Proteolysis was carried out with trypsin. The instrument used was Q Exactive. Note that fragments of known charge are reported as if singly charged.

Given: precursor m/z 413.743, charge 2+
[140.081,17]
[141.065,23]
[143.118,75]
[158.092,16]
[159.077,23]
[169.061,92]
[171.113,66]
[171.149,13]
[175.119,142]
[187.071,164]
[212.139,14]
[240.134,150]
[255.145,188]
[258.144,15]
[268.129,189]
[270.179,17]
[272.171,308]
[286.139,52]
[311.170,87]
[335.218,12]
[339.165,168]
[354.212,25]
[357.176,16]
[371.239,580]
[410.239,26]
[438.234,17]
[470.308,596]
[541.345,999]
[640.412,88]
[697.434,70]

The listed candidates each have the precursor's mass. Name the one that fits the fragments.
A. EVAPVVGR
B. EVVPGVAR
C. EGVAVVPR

C - EGVAVVPR. Ion types: b and y; matched: 2 for A, 2 for B and 10 for C.

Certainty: 0.99
Ions assigned: 541.345 [y5]; 470.308 [y4]; 371.239 [y3]; 272.171 [y2]; 268.129 [b3-H2O]; 255.145 [y2-NH3]; 339.165 [b4-H2O]; 187.071 [b2]; 175.119 [y1]; 169.061 [b2-H2O]; 640.412 [y6]; 143.118 [internal-VA-CO]; 697.434 [y7]; 171.113 [internal-VA]; 286.139 [b3]; 354.212 [y3-NH3]; 159.077 [a2]; 438.234 [b5-H2O]; 270.179 [internal-VAV]; 158.092 [y1-NH3]; 357.176 [b4]; 258.144 [a3]